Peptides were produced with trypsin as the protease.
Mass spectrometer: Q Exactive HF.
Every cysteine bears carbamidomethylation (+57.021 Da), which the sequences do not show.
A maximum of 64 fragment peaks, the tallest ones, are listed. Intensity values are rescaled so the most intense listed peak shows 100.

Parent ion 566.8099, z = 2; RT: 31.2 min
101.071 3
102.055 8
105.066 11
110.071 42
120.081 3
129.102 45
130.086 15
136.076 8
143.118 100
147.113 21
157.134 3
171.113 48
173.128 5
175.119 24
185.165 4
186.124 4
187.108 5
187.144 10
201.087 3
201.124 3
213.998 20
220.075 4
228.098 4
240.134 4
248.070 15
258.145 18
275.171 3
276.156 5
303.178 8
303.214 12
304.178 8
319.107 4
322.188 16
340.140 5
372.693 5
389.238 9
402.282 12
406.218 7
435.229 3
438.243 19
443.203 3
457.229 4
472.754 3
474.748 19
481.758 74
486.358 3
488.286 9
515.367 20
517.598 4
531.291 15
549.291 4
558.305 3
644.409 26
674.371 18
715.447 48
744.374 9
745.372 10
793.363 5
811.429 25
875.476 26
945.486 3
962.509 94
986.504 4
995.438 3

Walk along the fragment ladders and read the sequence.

The neutral mass is 1131.605 Da for the 2+ precursor at m/z 566.8099.

y-ion series, C-terminus onward, starting at 19.018 (water plus a proton):
y1 175.119: +156.101 = R
y2 303.214: +128.095 = K
y3 402.282: +99.068 = V
y4 515.367: +113.085 = L/I
y5 644.409: +129.042 = E
y6 715.447: +71.038 = A
y7 875.476: +160.029 = C(+57.02)
y8 962.509: +87.033 = S
End of the y ladder to MH+: 170.10 = perhaps A + V, or G + L/I (order unknown)

The b ions, taken from the N-terminus, build up from a proton (1.007):
b2 171.113: +170.106 = perhaps A + V, or G + L/I (order unknown)
b3 258.145: +87.032 = S

These singly charged ions give only part of the sequence: [170.106 Da]SCAELVKR. I and L are not distinguished.

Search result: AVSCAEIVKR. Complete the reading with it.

170.106 Da is AV, whose residues add up to 170.106.
Its calculated mass is 1131.607 Da, and the precursor gives 1131.605.

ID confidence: firm, 99%
Annotation: E immonium 102.055, a_2 143.118, b_2 171.113, y_1 175.119, internal VS 187.108, internal AE 201.087, internal SC-CO 220.075, b_3-H2O 240.134, internal SC 248.070, b_3 258.145, y_2 303.214, internal SCA 319.107, y_3 402.282, y_7 2+ 438.243, y_8-H2O 2+ 472.754, y_8 2+ 481.758, y_4 515.367, y_9 2+ 531.291, y_5 644.409, y_6 715.447, y_7 875.476, y_8-NH3 945.486, y_8 962.509